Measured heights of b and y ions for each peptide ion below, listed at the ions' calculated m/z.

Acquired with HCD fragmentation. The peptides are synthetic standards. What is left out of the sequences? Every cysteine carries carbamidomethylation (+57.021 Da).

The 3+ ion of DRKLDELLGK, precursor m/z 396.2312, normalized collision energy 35
147.113:0.450 (y1+)
159.113:0.020 (y3++)
204.134:1.000 (y2+)
215.655:0.020 (y4++)
257.161:0.150 (b4++)
272.135:0.150 (b2+)
314.674:0.380 (b5++)
317.218:0.570 (y3+)
379.196:0.140 (b6++)
400.230:0.260 (b3+)
430.302:0.190 (y4+)
435.738:0.200 (b7++)
492.280:0.030 (b8++)
513.314:0.120 (b4+)
520.790:0.020 (b9++)
559.345:0.090 (y5+)
628.341:0.140 (b5+)
674.372:0.070 (y6+)
757.384:0.160 (b6+)
870.468:0.110 (b7+)

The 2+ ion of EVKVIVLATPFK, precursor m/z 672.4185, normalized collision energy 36
147.113:0.170 (y1+)
229.118:0.030 (b2+)
294.181:0.180 (y2+)
357.213:0.060 (b3+)
391.234:1.000 (y3+)
456.282:0.210 (b4+)
492.282:0.240 (y4+)
558.363:0.060 (y10++)
563.319:0.130 (y5+)
569.366:0.050 (b5+)
668.434:0.030 (b6+)
676.403:0.210 (y6+)
775.471:0.310 (y7+)
781.518:0.010 (b7+)
888.555:0.490 (y8+)
953.603:0.010 (b9+)
987.624:0.250 (y9+)
1115.719:0.060 (y10+)

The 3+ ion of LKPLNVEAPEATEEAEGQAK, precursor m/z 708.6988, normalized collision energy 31
147.113:0.110 (y1+)
218.150:0.220 (y2+)
242.186:0.230 (b2+)
346.208:0.040 (y3+)
403.230:0.560 (y4+)
481.725:0.050 (y9++)
481.787:0.060 (b9++)
532.273:0.380 (y5+)
546.308:0.060 (b10++)
566.366:0.040 (b5+)
603.310:0.830 (y6+)
630.291:0.410 (y12++)
665.434:0.100 (b6+)
665.810:0.050 (y13++)
732.352:1.000 (y7+)
761.393:0.040 (b14++)
794.477:0.150 (b7+)
861.395:0.750 (y8+)
865.514:0.580 (b8+)
941.955:0.040 (y18++)
962.443:0.580 (y9+)
1033.480:0.410 (y10+)
1091.609:0.290 (b10+)
1162.647:0.160 (b11+)
1259.575:0.310 (y12+)
1263.694:0.050 (b12+)
1330.612:0.060 (y13+)
1459.655:0.040 (y14+)

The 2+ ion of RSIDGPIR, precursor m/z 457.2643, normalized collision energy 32
175.119:0.320 (y1+)
244.140:0.010 (b2+)
313.666:0.020 (b6++)
357.224:0.020 (b3+)
385.256:0.010 (y3+)
442.277:1.000 (y4+)
472.251:0.760 (b4+)
529.273:0.360 (b5+)
557.304:0.060 (y5+)
626.326:0.020 (b6+)
670.388:0.060 (y6+)
739.410:0.120 (b7+)
757.420:0.180 (y7+)

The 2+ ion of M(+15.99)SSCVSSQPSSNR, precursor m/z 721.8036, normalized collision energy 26
235.075:0.250 (b2+)
376.194:0.080 (y3+)
463.226:0.080 (y4+)
482.137:0.130 (b4+)
560.279:1.000 (y5+)
581.206:0.160 (b5+)
668.238:0.080 (b6+)
688.337:0.190 (y6+)
775.369:0.220 (y7+)
862.401:0.680 (y8+)
883.328:0.090 (b8+)
961.470:0.210 (y9+)
1121.500:0.200 (y10+)
1208.532:0.190 (y11+)

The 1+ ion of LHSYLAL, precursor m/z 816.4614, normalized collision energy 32
251.150:1.000 (b2+)
338.182:0.300 (b3+)
501.246:0.250 (b4+)
614.330:0.210 (b5+)
685.367:0.190 (b6+)
703.377:0.120 (y6+)

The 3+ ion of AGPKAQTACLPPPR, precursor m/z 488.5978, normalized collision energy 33
129.066:0.020 (b2+)
175.119:0.060 (y1+)
226.119:0.010 (b3+)
233.642:0.180 (y4++)
272.172:0.060 (y2+)
277.158:0.010 (b6++)
327.682:0.030 (b7++)
363.201:0.020 (b8++)
369.224:0.170 (y3+)
425.251:0.020 (b5+)
466.277:1.000 (y4+)
499.758:0.010 (b10++)
548.284:0.110 (b11++)
553.309:0.070 (b6+)
579.361:0.120 (y5+)
654.357:0.110 (b7+)
725.394:0.170 (b8+)
739.392:0.170 (y6+)
810.429:0.010 (y7+)
885.425:0.100 (b9+)
998.509:0.010 (b10+)

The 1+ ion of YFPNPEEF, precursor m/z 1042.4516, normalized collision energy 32
166.086:0.060 (y1+)
295.129:0.060 (y2+)
311.139:0.080 (b2+)
424.171:0.030 (y3+)
521.224:1.000 (y4+)
522.235:0.020 (b4+)
635.267:0.050 (y5+)
732.320:0.330 (y6+)
879.388:0.030 (y7+)

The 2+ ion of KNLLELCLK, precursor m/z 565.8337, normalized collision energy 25
147.113:0.120 (y1+)
243.145:0.110 (b2+)
260.197:0.070 (y2+)
356.229:0.100 (b3+)
420.228:0.100 (y3+)
436.239:0.020 (b7++)
444.765:0.010 (y7++)
469.313:0.070 (b4+)
501.786:0.010 (y8++)
533.312:0.210 (y4+)
598.356:0.110 (b5+)
662.354:0.290 (y5+)
711.440:0.070 (b6+)
775.438:0.380 (y6+)
871.471:0.100 (b7+)
888.522:0.420 (y7+)
984.555:0.150 (b8+)
1002.565:1.000 (y8+)

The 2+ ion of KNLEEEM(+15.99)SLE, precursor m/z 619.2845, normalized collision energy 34
148.060:1.000 (y1+)
261.145:0.170 (y2+)
356.229:0.113 (b3+)
372.182:0.057 (b6++)
445.700:0.076 (b7++)
485.272:0.132 (b4+)
614.314:0.113 (b5+)
743.357:0.208 (b6+)
890.392:0.113 (b7+)
977.424:0.208 (b8+)
1090.509:0.038 (b9+)

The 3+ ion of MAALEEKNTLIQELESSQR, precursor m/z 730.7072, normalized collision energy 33
175.119:0.120 (y1+)
203.085:0.410 (b2+)
274.122:0.560 (b3+)
303.178:0.060 (y2+)
387.206:0.080 (b4+)
390.210:0.140 (y3+)
477.242:0.650 (y4+)
494.742:0.130 (b9++)
516.249:0.080 (b5+)
545.280:0.010 (y9++)
551.284:0.060 (b10++)
606.284:0.850 (y5+)
607.826:0.030 (b11++)
645.291:0.100 (b6+)
719.368:0.770 (y6+)
736.377:0.040 (b13++)
773.386:0.110 (b7+)
837.936:0.050 (y14++)
848.411:0.800 (y7+)
857.440:0.030 (b15++)
887.429:0.070 (b8+)
902.458:0.080 (y15++)
944.472:0.030 (b17++)
959.000:0.060 (y16++)
976.469:1.000 (y8+)
988.477:0.320 (b9+)
994.518:0.110 (y17++)
1030.037:0.050 (y18++)
1089.553:0.410 (y9+)
1101.561:0.320 (b10+)
1202.638:0.070 (y10+)
1214.645:0.100 (b11+)
1303.685:0.070 (y11+)
1417.728:0.090 (y12+)

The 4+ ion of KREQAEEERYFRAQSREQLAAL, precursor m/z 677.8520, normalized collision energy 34
132.102:0.562 (y1+)
203.139:0.375 (y2+)
541.606:0.125 (b12+++)
570.313:0.188 (y14+++)
578.789:0.062 (b9++)
613.342:1.000 (b5+)
656.341:0.312 (y16+++)
660.321:0.188 (b10++)
732.030:0.188 (b17+++)
742.384:0.188 (b6+)
776.915:0.125 (y13++)
808.735:0.188 (y20+++)
812.411:0.125 (b19+++)
871.427:0.312 (b7+)
911.453:0.062 (b14++)